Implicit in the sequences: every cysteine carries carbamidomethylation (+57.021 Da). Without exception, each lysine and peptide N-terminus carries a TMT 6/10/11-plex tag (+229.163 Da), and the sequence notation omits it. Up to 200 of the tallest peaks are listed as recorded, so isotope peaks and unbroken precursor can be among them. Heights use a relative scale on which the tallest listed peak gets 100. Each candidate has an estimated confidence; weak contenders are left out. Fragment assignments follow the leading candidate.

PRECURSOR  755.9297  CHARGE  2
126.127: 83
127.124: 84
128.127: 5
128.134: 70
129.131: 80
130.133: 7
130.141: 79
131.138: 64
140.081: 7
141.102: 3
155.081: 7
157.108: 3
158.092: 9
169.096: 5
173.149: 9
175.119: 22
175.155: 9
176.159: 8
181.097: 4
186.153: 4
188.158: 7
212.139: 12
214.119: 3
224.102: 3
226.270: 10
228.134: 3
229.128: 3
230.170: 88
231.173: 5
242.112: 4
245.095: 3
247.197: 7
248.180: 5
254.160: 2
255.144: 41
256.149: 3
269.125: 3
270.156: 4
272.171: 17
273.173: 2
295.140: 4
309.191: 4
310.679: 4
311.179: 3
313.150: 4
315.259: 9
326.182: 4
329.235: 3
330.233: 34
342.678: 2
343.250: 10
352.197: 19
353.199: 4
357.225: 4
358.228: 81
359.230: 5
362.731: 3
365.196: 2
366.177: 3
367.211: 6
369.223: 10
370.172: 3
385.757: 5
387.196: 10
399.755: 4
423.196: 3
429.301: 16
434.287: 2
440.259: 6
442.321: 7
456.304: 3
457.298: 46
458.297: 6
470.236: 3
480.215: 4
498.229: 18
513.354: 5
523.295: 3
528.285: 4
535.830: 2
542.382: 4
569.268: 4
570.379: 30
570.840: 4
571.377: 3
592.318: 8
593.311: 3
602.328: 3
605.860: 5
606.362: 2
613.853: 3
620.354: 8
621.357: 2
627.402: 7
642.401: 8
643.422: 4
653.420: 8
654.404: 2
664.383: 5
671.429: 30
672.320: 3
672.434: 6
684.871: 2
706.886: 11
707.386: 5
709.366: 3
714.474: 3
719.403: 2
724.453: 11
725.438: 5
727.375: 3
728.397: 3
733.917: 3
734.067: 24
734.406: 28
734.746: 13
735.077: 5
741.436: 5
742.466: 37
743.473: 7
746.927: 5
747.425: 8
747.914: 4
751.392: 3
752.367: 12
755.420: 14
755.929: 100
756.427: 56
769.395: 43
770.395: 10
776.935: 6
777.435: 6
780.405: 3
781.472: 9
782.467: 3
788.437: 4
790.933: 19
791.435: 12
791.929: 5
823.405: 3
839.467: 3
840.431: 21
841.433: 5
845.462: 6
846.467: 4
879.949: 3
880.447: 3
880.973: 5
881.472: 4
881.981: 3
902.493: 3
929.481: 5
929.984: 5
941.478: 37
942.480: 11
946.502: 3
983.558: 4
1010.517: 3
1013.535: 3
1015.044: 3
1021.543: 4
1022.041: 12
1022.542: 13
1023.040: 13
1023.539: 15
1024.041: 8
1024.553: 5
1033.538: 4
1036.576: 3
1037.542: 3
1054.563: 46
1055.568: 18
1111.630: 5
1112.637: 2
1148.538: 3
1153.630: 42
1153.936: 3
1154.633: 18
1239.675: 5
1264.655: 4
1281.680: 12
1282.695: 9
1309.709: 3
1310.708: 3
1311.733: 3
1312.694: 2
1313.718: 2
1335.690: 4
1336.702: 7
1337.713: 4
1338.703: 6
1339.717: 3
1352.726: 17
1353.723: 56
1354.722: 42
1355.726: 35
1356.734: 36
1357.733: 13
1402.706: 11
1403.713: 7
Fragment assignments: 175.119: y1+ | 272.171: y2+ | 528.285: y5+ | 769.395: y8+ | 840.431: y9+ | 941.478: y10+ | 1054.563: y11+ | 1153.630: y12+ | 358.228: b1+ | 457.298: b2+ | 570.379: b3+ | 671.429: b4+ | 742.466: b5+ | 1111.630: b10+ | 157.108: y1-H2O+ | 158.092: y1-NH3+ | 254.160: y2-H2O+ | 255.144: y2-NH3+ | 752.367: y8-NH3+ | 823.405: y9-NH3+ | 1037.542: y11-NH3+ | 653.420: b4-H2O+ | 654.404: b4-NH3+ | 724.453: b5-H2O+ | 725.438: b5-NH3+ | 330.233: a1+ | 429.301: a2+ | 542.382: a3+ | 714.474: a5+ | 746.927: p-H2O++ | 755.929: p++ | 141.102: int. AP-CO | 155.081: int. PG | 169.096: int. AP | 224.102: int. PGS-H2O | 242.112: int. PGS | 313.150: int. APGS | 370.172: int. PGSAG | 498.229: int. PGSAGQ | 230.170: tag ion | 126.127: reporter | 127.124: reporter | 128.127: reporter | 128.134: reporter | 129.131: reporter | 130.133: reporter | 130.141: reporter | 131.138: reporter | 231.173: tag ion 13C | 256.149: y2-NH3+ 13C | 273.173: y2+ 13C | 359.230: b1+ 13C | 672.434: b4+ 13C | 743.473: b5+ 13C | 747.425: p-H2O++ 13C | 756.427: p++ 13C | 770.395: y8+ 13C | 841.433: y9+ 13C | 942.480: y10+ 13C | 1055.568: y11+ 13C | 1112.637: b10+ 13C | 1154.633: y12+ 13C
Call: QVLTAPGSAGQPR
Conf.: 0.99
Modified residues: only the fixed ones | Elemental formula: C62[13C]4H112N19[15N]O20 | Theoretical neutral mass: 1509.8466 Da | Explained intensity: 61% | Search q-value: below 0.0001 | Source protein: Kelch domain-containing protein 4 (KLHDC4, Q8TBB5) | Organism: Homo sapiens | Precursor neutral mass: 1509.845 Da

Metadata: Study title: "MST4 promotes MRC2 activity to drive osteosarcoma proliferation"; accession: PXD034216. Origin (species): Homo sapiens. Peptides were generated by digestion with trypsin. The peptide ions were fragmented by HCD; the mass spectrometer was Orbitrap Fusion.